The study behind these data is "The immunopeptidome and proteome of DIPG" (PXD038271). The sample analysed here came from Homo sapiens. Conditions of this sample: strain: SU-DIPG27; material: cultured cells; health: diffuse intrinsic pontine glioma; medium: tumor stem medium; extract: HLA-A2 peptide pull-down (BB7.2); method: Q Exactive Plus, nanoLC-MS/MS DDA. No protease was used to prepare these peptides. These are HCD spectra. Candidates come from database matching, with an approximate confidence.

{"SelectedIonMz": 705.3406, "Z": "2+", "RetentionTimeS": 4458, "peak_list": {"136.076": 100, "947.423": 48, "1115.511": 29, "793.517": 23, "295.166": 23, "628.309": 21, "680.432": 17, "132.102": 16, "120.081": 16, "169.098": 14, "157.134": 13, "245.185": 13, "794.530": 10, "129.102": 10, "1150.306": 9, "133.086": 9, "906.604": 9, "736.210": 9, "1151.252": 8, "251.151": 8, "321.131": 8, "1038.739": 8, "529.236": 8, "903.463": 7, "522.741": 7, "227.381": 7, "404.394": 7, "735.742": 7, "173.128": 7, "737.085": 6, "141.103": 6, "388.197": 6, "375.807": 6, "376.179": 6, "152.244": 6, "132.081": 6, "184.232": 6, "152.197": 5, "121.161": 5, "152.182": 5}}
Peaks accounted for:
132.102,y1 +L
295.166,y2 +Y
251.151,b2 +HL
529.236,b4 +YD
628.309,b5 +V
388.197,b6²⁺ +F
947.423,b8 +GD
522.741,b9²⁺ +P
1115.511,b10 +A
141.103,PA-CO internal
169.098,PA internal
120.081,imm F
136.076,imm Y
Top hit: HLYDVFGDPAYL
Certainty: 0.99
Other candidates: nothing close
Modified residues: none
Calculated monoisotopic mass: 1408.6663 Da
Precursor mass error: +0.2 ppm
Matched intensity: 57%
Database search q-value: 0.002
Protein: Glutathione S-transferase LANCL1 (LANCL1, O43813)
Protein positions: 74-85
Observed mass: 1408.667 Da
Residues whose order the peaks leave open: H1-L2, Y3-D4, G7-D8